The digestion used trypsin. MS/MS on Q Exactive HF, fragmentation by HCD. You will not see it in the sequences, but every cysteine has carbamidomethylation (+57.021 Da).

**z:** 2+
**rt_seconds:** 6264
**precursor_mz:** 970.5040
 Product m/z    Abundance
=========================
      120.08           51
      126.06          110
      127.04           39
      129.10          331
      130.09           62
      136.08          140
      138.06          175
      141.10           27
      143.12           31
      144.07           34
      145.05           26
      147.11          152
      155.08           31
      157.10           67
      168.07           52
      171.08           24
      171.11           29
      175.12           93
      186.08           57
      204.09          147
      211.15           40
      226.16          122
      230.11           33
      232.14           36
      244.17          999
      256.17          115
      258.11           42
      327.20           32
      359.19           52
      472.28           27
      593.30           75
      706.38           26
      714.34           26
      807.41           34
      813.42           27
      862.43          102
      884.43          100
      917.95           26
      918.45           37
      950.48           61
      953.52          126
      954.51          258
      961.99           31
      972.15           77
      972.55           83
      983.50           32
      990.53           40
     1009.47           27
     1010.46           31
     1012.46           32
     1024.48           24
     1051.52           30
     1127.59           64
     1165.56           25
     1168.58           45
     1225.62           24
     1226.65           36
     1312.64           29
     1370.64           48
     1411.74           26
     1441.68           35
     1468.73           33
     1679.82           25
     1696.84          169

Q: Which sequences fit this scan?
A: {"GVVASDGQVHTNFGVIDPK": 0.99}

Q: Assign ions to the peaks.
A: immonium F (120.08), a2 (129.10), y1-NH3 (130.09), int(VA-CO) (143.12), y1 (147.11), b2 (157.10), int(VA) (171.11), y2-H2O (226.16), y2 (244.17), b3 (256.17), b4 (327.20), y3 (359.19), y4 (472.28), y13++ (706.38), b8 (714.34), y15++ (807.41), b9 (813.42), b10 (950.48), prec-NH3++ (961.99), y9 (990.53), b11 (1051.52), y10 (1127.59), b12 (1165.56), y11 (1226.65), b13 (1312.64), y13 (1411.74), b15 (1468.73), b17-NH3 (1679.82), b17 (1696.84)

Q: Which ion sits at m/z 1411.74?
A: The peak at m/z 1411.74 is the ion y13, which here means the last 13 residues (GQVHTNFGVIDPK), charge 1+.